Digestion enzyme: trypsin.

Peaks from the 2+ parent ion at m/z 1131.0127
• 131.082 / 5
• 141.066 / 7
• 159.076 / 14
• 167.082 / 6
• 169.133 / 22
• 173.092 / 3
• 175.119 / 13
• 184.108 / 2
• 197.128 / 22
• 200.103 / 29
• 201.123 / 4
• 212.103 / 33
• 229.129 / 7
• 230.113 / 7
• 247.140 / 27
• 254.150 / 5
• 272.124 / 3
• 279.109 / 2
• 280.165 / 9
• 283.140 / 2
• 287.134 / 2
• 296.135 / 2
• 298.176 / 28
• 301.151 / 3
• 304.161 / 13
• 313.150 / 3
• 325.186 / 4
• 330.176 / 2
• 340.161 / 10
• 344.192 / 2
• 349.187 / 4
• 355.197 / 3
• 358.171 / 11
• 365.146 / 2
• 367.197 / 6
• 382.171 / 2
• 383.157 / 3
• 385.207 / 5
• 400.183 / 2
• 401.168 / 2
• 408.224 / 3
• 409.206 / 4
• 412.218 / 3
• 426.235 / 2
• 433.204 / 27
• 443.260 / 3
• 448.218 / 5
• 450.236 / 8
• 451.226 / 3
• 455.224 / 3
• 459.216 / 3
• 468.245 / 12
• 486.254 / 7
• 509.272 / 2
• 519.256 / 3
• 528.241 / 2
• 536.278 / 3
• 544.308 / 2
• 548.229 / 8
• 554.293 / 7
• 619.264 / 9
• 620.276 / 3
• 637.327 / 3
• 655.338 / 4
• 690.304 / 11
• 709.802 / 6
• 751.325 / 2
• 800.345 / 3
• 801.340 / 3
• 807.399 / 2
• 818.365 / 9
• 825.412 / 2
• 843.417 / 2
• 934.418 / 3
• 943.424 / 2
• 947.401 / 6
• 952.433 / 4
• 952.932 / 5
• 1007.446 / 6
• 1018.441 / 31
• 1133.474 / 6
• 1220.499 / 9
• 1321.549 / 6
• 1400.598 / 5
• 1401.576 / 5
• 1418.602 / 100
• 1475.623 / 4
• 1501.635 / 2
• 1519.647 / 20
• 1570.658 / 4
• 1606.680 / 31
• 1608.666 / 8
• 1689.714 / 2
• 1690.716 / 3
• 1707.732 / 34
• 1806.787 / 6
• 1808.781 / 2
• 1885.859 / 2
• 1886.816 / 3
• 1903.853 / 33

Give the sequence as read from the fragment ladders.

Taking the precursor at m/z 1131.0127 with its charge of 2+, we get a neutral mass of 2260.011 Da.

Take water plus a proton (19.018) as the start and read the y series from the C-terminus:
y1 175.119: +156.101 = R
y2 304.161: +129.042 = E
y3 433.204: +129.043 = E
y4 548.229: +115.025 = D
y5 619.264: +71.035 = A
y6 690.304: +71.040 = A
y7 818.365: +128.061 = Q
y8 947.401: +129.036 = E
y9 1018.441: +71.040 = A
y10 1133.474: +115.033 = D
y11 1220.499: +87.025 = S
y12 1321.549: +101.050 = T
y13 1418.602: +97.053 = P
y14 1519.647: +101.045 = T
y15 1606.680: +87.033 = S
y16 1707.732: +101.052 = T
y17 1806.787: +99.055 = V
y18 1903.853: +97.066 = P
Last y ion to whole peptide (MH+): 357.17 = a gap, not read here

From a start of one proton (1.007), the b ions read from the N-terminal end:
b2 159.076: +158.069 = perhaps A + S, or G + T (order unknown)
b3 230.113: +71.037 = A
b4 358.171: +128.058 = Q
b5 455.224: +97.053 = P
b6 554.293: +99.069 = V
b7 655.338: +101.045 = T
b9 843.417: +188.079 = perhaps G + M, or S + T (order unknown)

From these steps alone: [gap 158.069]AQPVTSTPTSDAEQAADEER.

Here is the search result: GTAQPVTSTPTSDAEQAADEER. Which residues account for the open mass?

158.069 = GT (calculated 158.069)
Its calculated mass is 2260.009 Da, and the precursor gives 2260.011.

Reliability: almost certain
Interpreted peaks: 131.082 (a2); 141.066 (b2-H2O); 159.076 (b2); 169.133 (PV-CO internal); 173.092 (TA internal); 175.119 (y1); 197.128 (PV internal); 200.103 (AQ internal); 201.123 (VT internal); 212.103 (b3-H2O); 230.113 (b3); 280.165 (PVT-H2O internal); 283.140 (TAQ-H2O internal); 287.134 (y2-NH3); 298.176 (PVT internal); 301.151 (TAQ internal); 304.161 (y2); 325.186 (QPV internal); 330.176 (a4); 340.161 (b4-H2O); 358.171 (b4); 385.207 (PVTS internal); 400.183 (AEQA internal); 401.168 (PTSD internal); 426.235 (QPVT internal); 433.204 (y3); 455.224 (b5); 486.254 (PVTST internal); 536.278 (b6-H2O); 548.229 (y4); 554.293 (b6); 619.264 (y5); 637.327 (b7-H2O); 655.338 (b7); 690.304 (y6); 709.802 (y13++); 751.325 (y14-H2O++); 800.345 (y7-H2O); 801.340 (y7-NH3); 818.365 (y7); 825.412 (b9-H2O); 843.417 (b9); 943.424 (y18-H2O++); 947.401 (y8); 952.433 (y18++); 952.932 (y18++ isotope); 1007.446 (y19-H2O++); 1018.441 (y9); 1133.474 (y10); 1220.499 (y11); 1321.549 (y12); 1400.598 (y13-H2O); 1401.576 (y13-NH3); 1418.602 (y13); 1501.635 (y14-H2O); 1519.647 (y14); 1606.680 (y15); 1689.714 (y16-H2O); 1690.716 (y16-NH3); 1707.732 (y16); 1806.787 (y17); 1886.816 (y18-NH3); 1903.853 (y18)